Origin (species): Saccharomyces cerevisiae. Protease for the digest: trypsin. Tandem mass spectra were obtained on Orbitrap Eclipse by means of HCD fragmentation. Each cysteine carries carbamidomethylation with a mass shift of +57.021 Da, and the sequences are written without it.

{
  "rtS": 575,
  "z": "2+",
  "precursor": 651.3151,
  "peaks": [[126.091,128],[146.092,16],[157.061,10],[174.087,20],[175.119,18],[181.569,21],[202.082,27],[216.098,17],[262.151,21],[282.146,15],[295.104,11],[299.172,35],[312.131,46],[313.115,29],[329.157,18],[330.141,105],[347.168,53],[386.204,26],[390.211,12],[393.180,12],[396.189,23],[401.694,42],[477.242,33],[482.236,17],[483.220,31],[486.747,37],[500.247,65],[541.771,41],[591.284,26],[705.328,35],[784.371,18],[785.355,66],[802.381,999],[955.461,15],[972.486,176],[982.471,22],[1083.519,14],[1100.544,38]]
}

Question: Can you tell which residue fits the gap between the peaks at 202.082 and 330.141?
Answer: The residue matching the gap of 128.059 is glutamine (Q), residue mass 128.059.

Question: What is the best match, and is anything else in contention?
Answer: NSQK(ac)PNNSQSR [99%]

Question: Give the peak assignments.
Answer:
* 126.091 = Imm-K(ac)-NH3
* 174.087 = a2
* 175.119 = y1
* 202.082 = b2
* 216.098 = internal SQ
* 262.151 = y2
* 299.172 = internal QK(ac)
* 312.131 = b3-H2O
* 313.115 = b3-NH3
* 330.141 = b3
* 347.168 = b6-H2O++
* 386.204 = internal SQK(ac)
* 390.211 = y3
* 393.180 = y7-NH3++
* 401.694 = y7++
* 477.242 = y4
* 482.236 = b4-H2O
* 483.220 = b4-NH3
* 486.747 = y8++
* 500.247 = b4
* 541.771 = y9-H2O++
* 591.284 = y5
* 705.328 = y6
* 784.371 = y7-H2O
* 785.355 = y7-NH3
* 802.381 = y7
* 955.461 = y8-NH3
* 972.486 = y8
* 1083.519 = y9-NH3
* 1100.544 = y9

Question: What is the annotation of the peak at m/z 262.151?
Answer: The signal at m/z 262.151 is annotated y2: the last 2 residues (SR), charge 1+.

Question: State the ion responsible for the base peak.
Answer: The ion y7 accounts for m/z 802.381: the last 7 residues (PNNSQSR), charge 1+.

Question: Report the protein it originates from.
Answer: Transposon Ty1-DR2 Gag polyprotein (TY1A-DR2, Q03964), residues 386 to 396 (other genes whose proteins hold it: 6).